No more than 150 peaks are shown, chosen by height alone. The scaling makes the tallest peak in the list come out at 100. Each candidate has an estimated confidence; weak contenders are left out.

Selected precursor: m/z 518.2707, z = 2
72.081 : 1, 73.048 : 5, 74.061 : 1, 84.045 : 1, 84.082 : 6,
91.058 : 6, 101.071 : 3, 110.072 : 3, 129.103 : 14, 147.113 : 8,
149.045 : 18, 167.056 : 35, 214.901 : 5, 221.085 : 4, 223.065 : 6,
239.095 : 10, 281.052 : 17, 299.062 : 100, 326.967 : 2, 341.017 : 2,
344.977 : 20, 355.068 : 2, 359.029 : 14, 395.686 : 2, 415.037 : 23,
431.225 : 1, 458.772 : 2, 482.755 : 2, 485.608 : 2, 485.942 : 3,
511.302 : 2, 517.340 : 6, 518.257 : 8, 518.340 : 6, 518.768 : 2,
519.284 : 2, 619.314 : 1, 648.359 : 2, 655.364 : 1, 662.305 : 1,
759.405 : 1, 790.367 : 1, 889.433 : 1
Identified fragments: 147.113 (y1+ +K) | 511.302 (y4+ +HQV) | 648.359 (y5+ +H) | 482.755 (y8++ +STQ) | 662.305 (b6+) | 790.367 (b7+ +Q) | 395.686 (b7++) | 889.433 (b8+ +V) | 129.103 (y1-H2O+) | 72.081 (Imm-V) | 74.061 (Imm-T) | 84.045 (Imm-Q-NH3) | 84.082 (Imm-K-NH3) | 101.071 (Imm-Q) | 110.072 (Imm-H)
Likeliest peptide: ASTQHHQVK
Est. probability: 0.90
PTMs: none | Chemical formula: C43H70N16O14 | Calculated monoisotopic mass: 1034.5257 Da | Precursor mass error: +1.1 ppm | Cleavages seen: 6 of 8 | Source protein: Guanine nucleotide-binding protein-like 3-like protein (Gnl3l, Q6PGG6) | Protein's organism: Mus musculus | Observed mass: 1034.527 Da | Order not fixed by the main ion series: S2-Q4

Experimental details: Sample: Mus musculus. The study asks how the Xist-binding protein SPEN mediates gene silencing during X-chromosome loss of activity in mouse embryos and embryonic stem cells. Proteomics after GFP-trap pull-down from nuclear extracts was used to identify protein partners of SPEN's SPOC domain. Conditions of this sample: material: nuclear extract; extract: GFP-trap immunoprecipitate. Digestion: trypsin. Mass spectrometer: Q Exactive HF-X. Fragmentation method: HCD.